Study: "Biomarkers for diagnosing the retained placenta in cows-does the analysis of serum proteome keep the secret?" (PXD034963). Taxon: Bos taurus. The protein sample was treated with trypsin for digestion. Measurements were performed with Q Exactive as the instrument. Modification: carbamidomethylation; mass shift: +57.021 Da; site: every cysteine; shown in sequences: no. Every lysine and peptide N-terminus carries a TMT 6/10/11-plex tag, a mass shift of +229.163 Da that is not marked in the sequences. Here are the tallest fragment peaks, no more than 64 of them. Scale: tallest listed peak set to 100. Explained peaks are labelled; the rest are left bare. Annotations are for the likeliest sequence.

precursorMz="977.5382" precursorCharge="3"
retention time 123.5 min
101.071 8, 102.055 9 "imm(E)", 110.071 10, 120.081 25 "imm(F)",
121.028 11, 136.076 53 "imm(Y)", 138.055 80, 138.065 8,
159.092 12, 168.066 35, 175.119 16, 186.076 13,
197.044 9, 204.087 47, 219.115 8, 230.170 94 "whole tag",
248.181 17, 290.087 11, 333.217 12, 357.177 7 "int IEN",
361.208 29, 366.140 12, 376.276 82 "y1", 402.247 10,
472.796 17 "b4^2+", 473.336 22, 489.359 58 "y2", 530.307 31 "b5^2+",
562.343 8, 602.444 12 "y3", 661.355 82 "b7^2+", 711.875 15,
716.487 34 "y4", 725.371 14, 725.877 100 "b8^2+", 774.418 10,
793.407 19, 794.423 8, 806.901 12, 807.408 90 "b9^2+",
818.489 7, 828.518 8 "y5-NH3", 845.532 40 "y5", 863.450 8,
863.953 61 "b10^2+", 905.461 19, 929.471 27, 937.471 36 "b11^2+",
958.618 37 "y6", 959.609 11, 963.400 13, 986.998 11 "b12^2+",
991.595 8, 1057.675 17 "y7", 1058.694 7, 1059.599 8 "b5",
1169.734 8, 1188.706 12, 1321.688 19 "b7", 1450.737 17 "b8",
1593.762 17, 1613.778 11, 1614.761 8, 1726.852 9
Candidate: KLEDDFDEYIM(+15.99)VIENIIK
Assignment confidence: near certain
Molecular formula: C125[13C]12H219N24[15N]3O40S; Precursor mass error: -1.3 ppm; Cleavages seen: 13 of 17; From protein: Complement C3 (C3, Q2UVX4); Protein positions: 1551-1568; Species: Bos taurus; Precursor neutral mass: 2929.593 Da; Order not fixed by the main ion series: K1-D4, F6-D7